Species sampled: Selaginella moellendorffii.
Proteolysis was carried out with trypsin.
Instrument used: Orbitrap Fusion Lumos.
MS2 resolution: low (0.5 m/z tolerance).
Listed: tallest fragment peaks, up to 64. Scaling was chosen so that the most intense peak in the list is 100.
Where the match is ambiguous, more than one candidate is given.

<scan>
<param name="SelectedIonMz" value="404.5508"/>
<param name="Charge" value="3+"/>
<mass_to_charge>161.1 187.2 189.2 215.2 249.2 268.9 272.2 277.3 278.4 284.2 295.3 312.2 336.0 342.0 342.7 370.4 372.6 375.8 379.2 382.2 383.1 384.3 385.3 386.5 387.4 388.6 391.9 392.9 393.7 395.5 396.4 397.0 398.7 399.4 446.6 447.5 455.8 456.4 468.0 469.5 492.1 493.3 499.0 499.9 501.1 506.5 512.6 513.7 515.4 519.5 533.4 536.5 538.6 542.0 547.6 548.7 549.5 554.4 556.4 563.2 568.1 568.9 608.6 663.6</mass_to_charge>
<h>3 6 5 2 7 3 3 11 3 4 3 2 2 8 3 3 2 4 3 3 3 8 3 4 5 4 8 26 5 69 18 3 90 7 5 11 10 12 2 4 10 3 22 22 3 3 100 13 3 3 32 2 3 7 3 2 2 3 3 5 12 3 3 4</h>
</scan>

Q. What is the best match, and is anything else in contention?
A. STIQLDELHR (confidence 99%)

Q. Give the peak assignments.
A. 312.2 = y2 | 455.8 = y7^2+ | 512.6 = y8^2+ | 189.2 = b2 | 398.7 = p-18^3+

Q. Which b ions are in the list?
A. b2.

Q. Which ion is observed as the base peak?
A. The peak at m/z 512.6 is assigned to y8^2+, which represents the last 8 residues (IQLDELHR), charge 2+.

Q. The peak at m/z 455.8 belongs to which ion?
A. The ion y7^2+ accounts for m/z 455.8: the last 7 residues (QLDELHR), charge 2+.

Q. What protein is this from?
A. Uncharacterized protein (SELMODRAFT_110183, D8S7G4), residues 72 to 81.